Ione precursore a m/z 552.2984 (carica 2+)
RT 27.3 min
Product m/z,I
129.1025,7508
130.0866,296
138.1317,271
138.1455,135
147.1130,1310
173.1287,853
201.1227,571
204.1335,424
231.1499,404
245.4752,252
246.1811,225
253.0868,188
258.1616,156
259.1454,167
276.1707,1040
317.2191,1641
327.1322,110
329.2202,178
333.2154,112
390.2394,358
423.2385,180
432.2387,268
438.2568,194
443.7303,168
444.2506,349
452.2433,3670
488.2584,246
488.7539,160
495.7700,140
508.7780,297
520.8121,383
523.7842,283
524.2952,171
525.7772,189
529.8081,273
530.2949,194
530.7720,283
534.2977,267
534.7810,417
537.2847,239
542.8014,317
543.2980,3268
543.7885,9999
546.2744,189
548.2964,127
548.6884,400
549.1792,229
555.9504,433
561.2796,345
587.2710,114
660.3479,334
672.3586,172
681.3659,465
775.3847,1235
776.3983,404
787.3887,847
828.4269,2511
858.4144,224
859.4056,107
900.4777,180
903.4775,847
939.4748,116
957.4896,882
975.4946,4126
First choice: SLKDVEDLGK
Assignment confidence: 0.99
Elemental formula: C47H82N12O18
Theoretical neutral mass: 1102.5870 Da
Intensity explained: 68%
Backbone bonds with an ion: 9 of 9
Order taken from the database: none
Interpreted peaks:
m/z 129.1025: y1-H2O
m/z 130.0866: y1-NH3
m/z 147.1130: y1
m/z 173.1287: a2
m/z 201.1227: b2
m/z 204.1335: y2
m/z 317.2191: y3
m/z 329.2202: b3
m/z 432.2387: y4
m/z 443.7303: y8-NH3²⁺
m/z 444.2506: b4
m/z 452.2433: y8²⁺
m/z 508.7780: y9²⁺
m/z 543.2980: precursor-H2O²⁺
m/z 543.7885: precursor-NH3²⁺
m/z 561.2796: y5
m/z 660.3479: y6
m/z 672.3586: b6
m/z 775.3847: y7
m/z 787.3887: b7
m/z 900.4777: b8
m/z 903.4775: y8
m/z 939.4748: b9-H2O
m/z 957.4896: b9

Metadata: Experimental condition: run type: standard. Spectra were acquired by HCD fragmentation. These are synthetic peptides, not a digest.